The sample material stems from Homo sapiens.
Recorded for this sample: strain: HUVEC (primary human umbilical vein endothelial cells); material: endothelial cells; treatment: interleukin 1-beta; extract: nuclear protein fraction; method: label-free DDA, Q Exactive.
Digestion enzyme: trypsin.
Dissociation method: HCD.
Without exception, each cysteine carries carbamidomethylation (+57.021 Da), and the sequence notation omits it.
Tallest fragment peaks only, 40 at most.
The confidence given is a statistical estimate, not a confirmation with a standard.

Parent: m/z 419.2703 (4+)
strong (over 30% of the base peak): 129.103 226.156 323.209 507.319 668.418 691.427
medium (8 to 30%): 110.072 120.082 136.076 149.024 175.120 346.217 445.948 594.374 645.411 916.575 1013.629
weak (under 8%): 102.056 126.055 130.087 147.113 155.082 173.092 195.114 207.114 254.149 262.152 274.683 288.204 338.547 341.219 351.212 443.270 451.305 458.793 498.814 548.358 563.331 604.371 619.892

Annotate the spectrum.
y1+	147.113
y3+	341.219
y5+	594.374
y6+	691.427
y6++	346.217
y8+	916.575
y8++	458.793
y9+	1013.629
y9++	507.319
y9+++	338.547
y11++	619.892
y12++	668.418
y12+++	445.948
y1-H2O+	129.103
y1-NH3+	130.087
y2-H2O+	226.156
y3-H2O+	323.209
internal KPPK	451.305
internal PKPPK	548.358
internal PKPPKP	645.411

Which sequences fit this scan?
IPKPPKPPKPPRPPK (prob. 0.99)

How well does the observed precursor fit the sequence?
Taking 419.2699 as the calculated m/z, the error equals +1.0 ppm.